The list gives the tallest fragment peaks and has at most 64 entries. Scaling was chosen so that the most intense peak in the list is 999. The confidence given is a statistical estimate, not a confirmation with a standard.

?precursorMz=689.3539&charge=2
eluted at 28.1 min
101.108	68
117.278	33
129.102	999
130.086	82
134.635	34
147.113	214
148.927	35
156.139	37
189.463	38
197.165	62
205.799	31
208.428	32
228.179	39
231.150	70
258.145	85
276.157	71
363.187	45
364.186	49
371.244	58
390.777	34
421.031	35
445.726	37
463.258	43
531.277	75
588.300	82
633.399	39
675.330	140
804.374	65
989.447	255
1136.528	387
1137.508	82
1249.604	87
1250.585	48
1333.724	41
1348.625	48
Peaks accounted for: 129.10 y(1)-H2O; 1136.53 y(11); 989.45 y(10); 147.11 y(1); 675.33 y(7); 1249.60 y(12); 258.15 y(2)-H2O; 130.09 y(1)-NH3; 588.30 y(6); 531.28 y(5); 276.16 y(2); 101.11 a(1); 804.37 y(8); 371.24 b(3)-H2O
Best candidate: KLFGQESGPSAEK (firm)
Elemental formula: C60H96N16O21; Monoisotopic mass: 1376.6936 Da; Precursor error: -0.3 ppm; Backbone bonds with an ion: 9 of 12; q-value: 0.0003; Protein: FUN14 domain-containing protein 2 (FUNDC2, Q9BWH2); Taxon: Homo sapiens; Measured neutral mass: 1376.693 Da; Order not fixed by the main ion series: G4-Q5, P9-A11

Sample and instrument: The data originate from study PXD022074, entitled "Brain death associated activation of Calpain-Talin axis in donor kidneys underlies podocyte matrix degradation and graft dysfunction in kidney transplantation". Taxon: Homo sapiens. The proteins had been digested by trypsin. The mass spectrometer was Q Exactive HF.